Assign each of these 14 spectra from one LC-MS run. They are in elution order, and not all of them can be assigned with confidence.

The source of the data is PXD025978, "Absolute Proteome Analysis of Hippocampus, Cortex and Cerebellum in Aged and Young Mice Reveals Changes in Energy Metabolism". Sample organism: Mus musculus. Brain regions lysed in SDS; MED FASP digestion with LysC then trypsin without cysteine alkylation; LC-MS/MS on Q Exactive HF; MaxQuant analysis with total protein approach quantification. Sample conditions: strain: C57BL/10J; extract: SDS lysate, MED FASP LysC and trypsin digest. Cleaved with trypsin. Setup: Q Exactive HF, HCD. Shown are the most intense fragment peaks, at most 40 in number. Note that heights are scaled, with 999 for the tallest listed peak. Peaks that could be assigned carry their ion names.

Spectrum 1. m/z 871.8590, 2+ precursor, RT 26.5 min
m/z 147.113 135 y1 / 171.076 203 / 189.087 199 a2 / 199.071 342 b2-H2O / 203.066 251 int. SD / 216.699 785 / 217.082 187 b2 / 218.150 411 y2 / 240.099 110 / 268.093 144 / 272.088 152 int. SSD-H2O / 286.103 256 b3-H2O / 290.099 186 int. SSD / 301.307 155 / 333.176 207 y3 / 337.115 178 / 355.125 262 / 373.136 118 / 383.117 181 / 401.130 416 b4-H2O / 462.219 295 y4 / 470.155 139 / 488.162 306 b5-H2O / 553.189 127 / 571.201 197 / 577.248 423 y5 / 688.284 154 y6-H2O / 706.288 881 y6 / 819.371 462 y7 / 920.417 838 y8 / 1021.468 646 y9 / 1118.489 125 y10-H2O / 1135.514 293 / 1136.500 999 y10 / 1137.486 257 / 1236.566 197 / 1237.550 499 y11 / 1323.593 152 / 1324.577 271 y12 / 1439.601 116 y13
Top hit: ESSDSTN(deam)TTIEDEDAK
Estimated confidence: 0.95

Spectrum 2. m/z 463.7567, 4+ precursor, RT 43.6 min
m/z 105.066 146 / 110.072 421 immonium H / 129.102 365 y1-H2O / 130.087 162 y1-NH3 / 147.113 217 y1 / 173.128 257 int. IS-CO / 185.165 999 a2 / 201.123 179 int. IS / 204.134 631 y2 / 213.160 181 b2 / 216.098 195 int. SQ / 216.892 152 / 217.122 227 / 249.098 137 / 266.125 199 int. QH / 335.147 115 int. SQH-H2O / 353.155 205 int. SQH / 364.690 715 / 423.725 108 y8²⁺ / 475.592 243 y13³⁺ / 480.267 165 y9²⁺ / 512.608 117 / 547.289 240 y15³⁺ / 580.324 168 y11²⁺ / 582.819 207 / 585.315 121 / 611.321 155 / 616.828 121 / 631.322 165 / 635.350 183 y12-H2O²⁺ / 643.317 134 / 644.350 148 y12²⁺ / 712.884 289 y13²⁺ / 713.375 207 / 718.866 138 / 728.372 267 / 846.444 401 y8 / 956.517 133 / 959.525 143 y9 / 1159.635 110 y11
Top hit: VISQHQSLLGNIRSDGK
Estimated confidence: 0.99

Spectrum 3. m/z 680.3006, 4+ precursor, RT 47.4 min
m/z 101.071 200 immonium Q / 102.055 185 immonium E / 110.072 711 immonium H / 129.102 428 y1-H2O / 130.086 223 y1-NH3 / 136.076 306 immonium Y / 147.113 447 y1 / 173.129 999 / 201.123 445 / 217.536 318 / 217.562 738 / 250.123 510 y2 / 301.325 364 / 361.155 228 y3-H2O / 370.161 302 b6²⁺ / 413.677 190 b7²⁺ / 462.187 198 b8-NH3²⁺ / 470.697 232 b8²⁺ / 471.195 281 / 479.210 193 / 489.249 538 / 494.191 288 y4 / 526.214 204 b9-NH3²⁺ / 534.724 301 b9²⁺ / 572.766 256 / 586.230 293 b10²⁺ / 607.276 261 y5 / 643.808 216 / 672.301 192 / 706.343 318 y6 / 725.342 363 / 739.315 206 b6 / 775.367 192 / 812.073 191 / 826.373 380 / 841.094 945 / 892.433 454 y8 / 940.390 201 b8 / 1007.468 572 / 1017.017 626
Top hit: N(deam)HRESNSNQCVYAAHNSVVIDECK
Estimated confidence: 0.55
Lower-ranked matches: NHRESN(deam)SNQCVYAAHNSVVIDECK 0.25; NHRESNSNQCVYAAHN(deam)SVVIDECK 0.05
The peaks do not settle the modification site.

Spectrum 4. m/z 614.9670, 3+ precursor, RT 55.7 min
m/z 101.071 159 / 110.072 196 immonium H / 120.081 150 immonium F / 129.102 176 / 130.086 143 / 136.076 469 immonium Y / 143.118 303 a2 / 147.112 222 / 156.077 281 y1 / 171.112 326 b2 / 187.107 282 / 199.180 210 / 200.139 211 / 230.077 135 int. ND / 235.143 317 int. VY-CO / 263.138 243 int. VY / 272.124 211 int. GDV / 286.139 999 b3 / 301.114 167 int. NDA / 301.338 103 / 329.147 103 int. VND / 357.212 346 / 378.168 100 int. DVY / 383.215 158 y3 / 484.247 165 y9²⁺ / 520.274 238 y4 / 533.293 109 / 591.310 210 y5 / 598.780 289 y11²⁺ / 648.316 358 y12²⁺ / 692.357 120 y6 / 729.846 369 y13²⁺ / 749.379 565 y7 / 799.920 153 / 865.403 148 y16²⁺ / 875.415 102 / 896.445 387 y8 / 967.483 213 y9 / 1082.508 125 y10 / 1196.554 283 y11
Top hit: LGDVYVNDAFGTAHRAH
Estimated confidence: 0.99

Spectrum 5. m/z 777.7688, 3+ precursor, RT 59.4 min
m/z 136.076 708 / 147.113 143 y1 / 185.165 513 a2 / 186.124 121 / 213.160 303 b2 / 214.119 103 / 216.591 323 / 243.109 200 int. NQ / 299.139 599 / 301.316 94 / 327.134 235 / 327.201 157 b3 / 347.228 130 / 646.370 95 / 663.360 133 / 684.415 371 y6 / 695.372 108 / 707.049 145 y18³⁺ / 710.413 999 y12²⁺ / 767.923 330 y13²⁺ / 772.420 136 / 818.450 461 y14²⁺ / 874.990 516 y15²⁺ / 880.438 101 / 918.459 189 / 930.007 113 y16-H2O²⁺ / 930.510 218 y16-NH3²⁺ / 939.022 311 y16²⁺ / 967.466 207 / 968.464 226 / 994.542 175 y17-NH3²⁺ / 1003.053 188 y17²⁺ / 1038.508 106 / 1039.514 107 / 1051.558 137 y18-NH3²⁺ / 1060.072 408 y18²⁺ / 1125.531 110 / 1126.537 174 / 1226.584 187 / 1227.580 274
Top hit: VLNQQLTN(deam)HIRDTLPGLRNK
Estimated confidence: 0.90

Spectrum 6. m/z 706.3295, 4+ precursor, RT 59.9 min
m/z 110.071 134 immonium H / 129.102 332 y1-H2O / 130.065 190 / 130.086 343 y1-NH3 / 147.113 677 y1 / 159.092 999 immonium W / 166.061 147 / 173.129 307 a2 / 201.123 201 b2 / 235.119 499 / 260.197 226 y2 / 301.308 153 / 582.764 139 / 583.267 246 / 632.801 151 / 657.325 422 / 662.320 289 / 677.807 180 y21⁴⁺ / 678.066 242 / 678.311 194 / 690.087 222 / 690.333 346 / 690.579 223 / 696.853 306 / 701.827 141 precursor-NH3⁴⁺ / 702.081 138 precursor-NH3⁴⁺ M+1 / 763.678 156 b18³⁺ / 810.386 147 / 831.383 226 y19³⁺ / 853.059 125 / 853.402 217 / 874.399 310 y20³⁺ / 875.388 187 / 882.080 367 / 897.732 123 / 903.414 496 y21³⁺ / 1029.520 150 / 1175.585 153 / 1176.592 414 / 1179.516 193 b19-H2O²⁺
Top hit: LSESHRLHQFFRDM(ox)DDEESWIK with an M+1 precursor
Estimated confidence: 0.55
Lower-ranked matches: LSESHRLHQFFRDMDDEESW(ox)IK with an M+1 precursor 0.20; LSESH(ox)RLHQFFRDMDDEESWIK with an M+1 precursor 0.05; LSESHRLH(ox)QFFRDMDDEESWIK with an M+1 precursor 0.05
The peaks do not settle the modification site.

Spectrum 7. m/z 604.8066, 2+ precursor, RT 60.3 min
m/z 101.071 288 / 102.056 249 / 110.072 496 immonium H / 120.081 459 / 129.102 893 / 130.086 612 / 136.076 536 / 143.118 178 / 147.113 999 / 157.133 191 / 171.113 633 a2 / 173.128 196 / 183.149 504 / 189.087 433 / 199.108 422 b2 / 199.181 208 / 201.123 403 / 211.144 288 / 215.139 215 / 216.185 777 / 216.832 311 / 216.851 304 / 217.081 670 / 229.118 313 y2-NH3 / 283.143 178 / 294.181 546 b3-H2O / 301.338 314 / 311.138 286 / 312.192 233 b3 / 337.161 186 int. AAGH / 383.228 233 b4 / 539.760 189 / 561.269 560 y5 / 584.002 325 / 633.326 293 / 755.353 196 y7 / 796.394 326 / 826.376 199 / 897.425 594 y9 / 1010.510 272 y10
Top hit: TPIAAGHPSMNL
Estimated confidence: 0.90

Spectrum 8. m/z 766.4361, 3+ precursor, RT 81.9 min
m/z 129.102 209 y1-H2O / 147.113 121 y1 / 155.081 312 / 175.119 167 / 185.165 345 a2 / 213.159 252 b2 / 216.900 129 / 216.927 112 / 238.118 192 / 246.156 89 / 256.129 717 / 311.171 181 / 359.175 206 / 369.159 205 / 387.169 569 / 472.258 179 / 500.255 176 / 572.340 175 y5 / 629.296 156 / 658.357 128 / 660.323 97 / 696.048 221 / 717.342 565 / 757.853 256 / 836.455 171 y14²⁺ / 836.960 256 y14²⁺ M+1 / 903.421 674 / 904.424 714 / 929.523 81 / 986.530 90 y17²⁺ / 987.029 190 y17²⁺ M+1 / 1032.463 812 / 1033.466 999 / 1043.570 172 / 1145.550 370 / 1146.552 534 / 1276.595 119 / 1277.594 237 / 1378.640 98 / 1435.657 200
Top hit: LVIN(deam)GKPITIFQERDPTNIK
Estimated confidence: 0.40

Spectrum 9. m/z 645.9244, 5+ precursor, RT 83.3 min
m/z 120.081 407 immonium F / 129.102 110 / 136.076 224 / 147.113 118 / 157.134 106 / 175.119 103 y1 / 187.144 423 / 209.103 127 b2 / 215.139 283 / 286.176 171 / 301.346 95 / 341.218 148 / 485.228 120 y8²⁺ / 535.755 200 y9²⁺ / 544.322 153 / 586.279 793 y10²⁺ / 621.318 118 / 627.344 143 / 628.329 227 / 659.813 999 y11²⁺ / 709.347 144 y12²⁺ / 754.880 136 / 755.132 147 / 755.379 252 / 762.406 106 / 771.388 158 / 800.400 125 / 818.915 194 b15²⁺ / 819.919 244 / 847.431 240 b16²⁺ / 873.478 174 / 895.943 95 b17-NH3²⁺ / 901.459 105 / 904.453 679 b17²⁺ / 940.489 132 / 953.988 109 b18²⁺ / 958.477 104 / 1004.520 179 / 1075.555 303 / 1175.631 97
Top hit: AHEGARPMRAIFLADGNVFTTGFSRMSER with an M+1 precursor
Estimated confidence: 0.90

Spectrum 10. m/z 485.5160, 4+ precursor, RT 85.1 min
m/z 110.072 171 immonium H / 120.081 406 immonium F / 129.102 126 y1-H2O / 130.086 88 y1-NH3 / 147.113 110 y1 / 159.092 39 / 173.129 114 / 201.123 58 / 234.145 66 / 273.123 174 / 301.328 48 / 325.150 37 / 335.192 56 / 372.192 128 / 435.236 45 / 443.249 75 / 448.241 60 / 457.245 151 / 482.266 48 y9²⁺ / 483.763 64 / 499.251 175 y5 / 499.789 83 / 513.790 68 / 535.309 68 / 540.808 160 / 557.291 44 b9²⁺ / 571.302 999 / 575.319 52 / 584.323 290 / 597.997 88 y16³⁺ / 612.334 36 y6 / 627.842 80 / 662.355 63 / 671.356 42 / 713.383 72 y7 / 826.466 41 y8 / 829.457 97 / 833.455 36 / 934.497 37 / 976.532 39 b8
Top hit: FPRYAEIVHLTLPD(-h2o)GTK
Estimated confidence: 0.25
Lower-ranked matches: FPRYAEIVHLTLPDGT(-h2o)K 0.10
The peaks do not settle the modification site.

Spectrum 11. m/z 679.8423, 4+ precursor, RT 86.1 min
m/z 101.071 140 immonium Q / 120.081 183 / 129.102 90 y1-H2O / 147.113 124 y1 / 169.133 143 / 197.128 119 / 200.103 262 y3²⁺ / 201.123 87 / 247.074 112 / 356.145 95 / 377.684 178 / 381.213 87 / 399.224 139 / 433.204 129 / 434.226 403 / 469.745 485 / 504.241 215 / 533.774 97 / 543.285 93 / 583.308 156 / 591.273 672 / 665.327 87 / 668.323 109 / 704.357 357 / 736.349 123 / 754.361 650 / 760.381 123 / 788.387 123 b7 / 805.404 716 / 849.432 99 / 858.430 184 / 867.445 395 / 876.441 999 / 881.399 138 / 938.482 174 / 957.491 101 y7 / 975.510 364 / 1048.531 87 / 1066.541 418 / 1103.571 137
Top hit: VQRAVCMLSNTTAIAEAW(diox)ARLDHK
Estimated confidence: 0.30

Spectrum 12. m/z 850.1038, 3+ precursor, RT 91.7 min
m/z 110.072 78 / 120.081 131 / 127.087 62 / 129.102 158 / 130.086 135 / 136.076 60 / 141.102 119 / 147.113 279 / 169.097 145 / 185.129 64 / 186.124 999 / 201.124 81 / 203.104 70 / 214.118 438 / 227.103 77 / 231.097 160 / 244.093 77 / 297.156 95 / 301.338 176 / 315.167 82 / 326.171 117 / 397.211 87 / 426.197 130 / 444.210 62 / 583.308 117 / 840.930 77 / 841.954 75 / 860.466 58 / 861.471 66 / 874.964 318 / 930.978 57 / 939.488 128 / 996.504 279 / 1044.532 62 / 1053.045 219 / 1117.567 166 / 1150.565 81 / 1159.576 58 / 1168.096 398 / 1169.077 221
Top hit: none found

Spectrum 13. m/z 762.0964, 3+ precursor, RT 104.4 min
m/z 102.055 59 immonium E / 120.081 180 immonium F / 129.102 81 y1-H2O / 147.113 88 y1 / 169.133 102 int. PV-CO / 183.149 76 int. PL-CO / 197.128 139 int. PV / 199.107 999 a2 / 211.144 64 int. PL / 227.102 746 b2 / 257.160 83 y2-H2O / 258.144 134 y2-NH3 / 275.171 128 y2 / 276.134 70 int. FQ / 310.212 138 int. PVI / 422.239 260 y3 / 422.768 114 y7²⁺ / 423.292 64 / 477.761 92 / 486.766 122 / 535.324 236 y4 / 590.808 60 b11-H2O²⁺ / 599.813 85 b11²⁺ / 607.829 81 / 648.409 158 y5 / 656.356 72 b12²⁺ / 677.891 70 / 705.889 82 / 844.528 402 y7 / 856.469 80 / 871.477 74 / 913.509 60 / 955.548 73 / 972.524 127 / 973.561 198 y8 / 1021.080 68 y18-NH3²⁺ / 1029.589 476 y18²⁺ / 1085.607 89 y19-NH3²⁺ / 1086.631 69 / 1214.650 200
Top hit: PEPLFRSVGNTIEPVILFQK
Estimated confidence: 0.90

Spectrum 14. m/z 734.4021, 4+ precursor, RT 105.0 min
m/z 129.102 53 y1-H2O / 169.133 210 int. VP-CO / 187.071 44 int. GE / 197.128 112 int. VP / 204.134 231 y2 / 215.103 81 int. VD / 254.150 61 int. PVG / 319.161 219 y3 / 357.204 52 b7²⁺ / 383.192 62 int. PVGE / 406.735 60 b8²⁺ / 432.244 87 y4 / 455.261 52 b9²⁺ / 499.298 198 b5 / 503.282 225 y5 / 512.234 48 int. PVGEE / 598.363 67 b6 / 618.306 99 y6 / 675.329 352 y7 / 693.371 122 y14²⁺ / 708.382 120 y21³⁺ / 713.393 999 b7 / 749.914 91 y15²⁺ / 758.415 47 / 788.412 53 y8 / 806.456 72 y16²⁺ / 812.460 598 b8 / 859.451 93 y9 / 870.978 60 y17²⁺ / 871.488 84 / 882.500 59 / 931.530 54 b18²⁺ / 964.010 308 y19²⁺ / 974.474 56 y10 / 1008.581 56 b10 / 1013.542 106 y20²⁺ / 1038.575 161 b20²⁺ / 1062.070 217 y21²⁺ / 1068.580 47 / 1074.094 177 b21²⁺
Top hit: RTGAIVDVPVGEELLGRVVDALGN(deam)AIDGK
Estimated confidence: 0.98